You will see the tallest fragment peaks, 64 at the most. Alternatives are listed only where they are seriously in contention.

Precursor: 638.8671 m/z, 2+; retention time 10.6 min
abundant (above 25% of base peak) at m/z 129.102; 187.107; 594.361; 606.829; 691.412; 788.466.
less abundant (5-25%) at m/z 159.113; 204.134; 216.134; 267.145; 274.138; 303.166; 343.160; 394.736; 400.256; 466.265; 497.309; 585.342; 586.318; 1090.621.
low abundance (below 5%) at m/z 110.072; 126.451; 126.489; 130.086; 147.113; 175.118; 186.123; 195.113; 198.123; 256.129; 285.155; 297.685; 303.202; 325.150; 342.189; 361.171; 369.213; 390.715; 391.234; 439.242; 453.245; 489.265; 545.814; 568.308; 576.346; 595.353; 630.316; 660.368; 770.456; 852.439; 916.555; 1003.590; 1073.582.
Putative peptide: SVSSKPPPPPVGK - 99%
PTMs: none
Chemical formula: C58H97N15O17
Calculated mass: 1275.7187 Da
Error: +0.8 ppm
Bond coverage: 12 of 12
Protein: WH2 domain-containing protein (SMACR_02821, A0A8S9A016)
Precursor neutral mass: 1275.720 Da
Peptide ends: one end was not made by the enzyme
Order not fixed by the main ion series: none
Fragment assignments: 129.102 (y1-H2O); 130.086 (y1-NH3); 147.113 (y1); 159.113 (a2); 186.123 (y2-H2O); 187.107 (b2); 195.113 (int PP); 198.123 (int SK-H2O); 204.134 (y2); 216.134 (int SK); 256.129 (b3-H2O); 274.138 (b3); 285.155 (int SSK-H2O); 297.685 (y6^2); 303.166 (int SSK); 303.202 (y3); 342.189 (b7^2); 343.160 (b4-H2O); 361.171 (b4); 390.715 (b8^2); 391.234 (int PPPV); 394.736 (y8^2); 400.256 (y4); 439.242 (b9^2); 489.265 (b5); 497.309 (y5); 545.814 (y11^2); 568.308 (b6-H2O); 585.342 (int PPPPPV); 586.318 (b6); 594.361 (y6); 595.353 (y12^2); 691.412 (y7); 788.466 (y8); 916.555 (y9); 1003.590 (y10); 1090.621 (y11)

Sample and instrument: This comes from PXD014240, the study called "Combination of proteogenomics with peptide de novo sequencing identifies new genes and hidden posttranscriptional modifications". Species: Sordaria macrospora. The sample: strain: R19027 (wild type); genotype: wild type; genome: PRJNA391581; material: mycelium; time: 7 days; medium: BMM liquid medium; method: trypsin digestion, pH 8. Peptides were produced with trypsin as the protease.